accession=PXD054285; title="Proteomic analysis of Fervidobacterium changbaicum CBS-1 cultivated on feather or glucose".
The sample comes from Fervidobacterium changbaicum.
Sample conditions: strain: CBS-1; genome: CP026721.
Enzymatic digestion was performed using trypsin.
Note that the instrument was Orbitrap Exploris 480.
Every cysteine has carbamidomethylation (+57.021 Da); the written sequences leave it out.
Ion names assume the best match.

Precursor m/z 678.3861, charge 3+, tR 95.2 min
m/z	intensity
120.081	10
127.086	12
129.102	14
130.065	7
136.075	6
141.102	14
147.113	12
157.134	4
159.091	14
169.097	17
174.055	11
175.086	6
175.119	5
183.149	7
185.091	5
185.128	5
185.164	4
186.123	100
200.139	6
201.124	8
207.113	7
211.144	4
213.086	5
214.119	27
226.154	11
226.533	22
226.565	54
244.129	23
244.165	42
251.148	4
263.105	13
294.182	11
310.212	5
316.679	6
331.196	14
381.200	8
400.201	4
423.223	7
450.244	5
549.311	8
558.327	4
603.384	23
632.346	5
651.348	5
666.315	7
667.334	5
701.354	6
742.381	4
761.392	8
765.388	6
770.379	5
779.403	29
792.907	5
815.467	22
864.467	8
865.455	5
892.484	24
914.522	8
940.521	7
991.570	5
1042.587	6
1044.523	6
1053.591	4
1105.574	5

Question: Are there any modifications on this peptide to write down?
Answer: No, none.

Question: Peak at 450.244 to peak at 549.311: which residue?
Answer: For a gap of 99.067, the match is valine (V), with residue mass 99.068.

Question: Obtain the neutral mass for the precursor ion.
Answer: From (m/z − 1.00728) × 3 we get 2032.136 Da.

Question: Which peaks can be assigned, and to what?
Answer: 147.11 -> y1 +K, 294.18 -> y2 +F, 603.38 -> y5 +PLV, 815.47 -> y7 +PD, 1042.59 -> y9 +NL, 251.15 -> b2 +HL, 450.24 -> b4 +AQ, 549.31 -> b5 +V, 779.40 -> b7 +TE, 892.48 -> b8 +L, 991.57 -> b9 +V, 129.10 -> y1-H2O, 632.35 -> b6-H2O, 316.68 -> b6-H2O++, 761.39 -> b7-H2O, 381.20 -> b7-H2O++, 310.21 -> PLV internal, 423.22 -> LPDP internal, 120.08 -> Imm-F

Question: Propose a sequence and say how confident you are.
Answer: HLAQVTELVNLPDPLVFK (confidence 99%)

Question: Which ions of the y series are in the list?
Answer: y1, y2, y5, y7 and y9.

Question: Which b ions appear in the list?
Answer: b2, b4, b5, b7, b8 and b9.

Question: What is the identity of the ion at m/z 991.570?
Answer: What appears at m/z 991.570 is b9, namely the first 9 residues (HLAQVTELV), charge 1+.

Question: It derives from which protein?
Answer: Glycoside hydrolase family 65 protein (CBS1_05475, A0AAE5XAZ7), residues 53 to 70.